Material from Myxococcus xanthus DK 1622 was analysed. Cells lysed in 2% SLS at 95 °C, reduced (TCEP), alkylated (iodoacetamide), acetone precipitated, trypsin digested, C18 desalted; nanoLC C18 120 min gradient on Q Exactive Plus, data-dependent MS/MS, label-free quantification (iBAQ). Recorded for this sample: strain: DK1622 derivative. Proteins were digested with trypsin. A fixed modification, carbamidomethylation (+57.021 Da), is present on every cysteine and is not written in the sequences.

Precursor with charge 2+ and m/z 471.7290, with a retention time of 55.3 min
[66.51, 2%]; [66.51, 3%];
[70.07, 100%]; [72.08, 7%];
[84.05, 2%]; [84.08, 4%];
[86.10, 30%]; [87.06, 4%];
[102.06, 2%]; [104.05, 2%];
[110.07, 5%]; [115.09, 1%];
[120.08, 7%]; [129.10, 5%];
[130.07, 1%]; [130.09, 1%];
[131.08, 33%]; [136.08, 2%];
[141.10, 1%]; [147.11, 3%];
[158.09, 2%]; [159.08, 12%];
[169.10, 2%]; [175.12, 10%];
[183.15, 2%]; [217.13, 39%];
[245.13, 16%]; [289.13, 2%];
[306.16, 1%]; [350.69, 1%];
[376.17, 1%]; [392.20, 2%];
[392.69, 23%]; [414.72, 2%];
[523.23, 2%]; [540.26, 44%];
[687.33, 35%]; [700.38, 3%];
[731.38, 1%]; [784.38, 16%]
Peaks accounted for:
m/z 175.12: y1 +R
m/z 306.16: y2 +M
m/z 540.26: y4 +FS
m/z 687.33: y5 +F
m/z 784.38: y6 +P
m/z 392.69: y6++
m/z 159.08: b2 +SA
m/z 158.09: y1-NH3
m/z 289.13: y2-NH3
m/z 376.17: y3-NH3
m/z 523.23: y4-NH3
m/z 131.08: a2
m/z 141.10: internal-AP-CO
m/z 169.10: internal-AP
m/z 217.13: internal-PF-CO
m/z 245.13: internal-PF
m/z 392.20: internal-PFF
m/z 70.07: Imm-P
m/z 104.05: Imm-M
m/z 120.08: Imm-F
ID: SAPFFSMR
Probability correct: 99%
Mods: none
Formula: C43H63N11O11S
Mass error: +0.6 ppm
Backbone bonds with an ion: 5 of 7
Protein: Group II decarboxylase family protein (MXAN_5012, Q1D2F6)
Species: Myxococcus xanthus
Neutral mass: 941.443 Da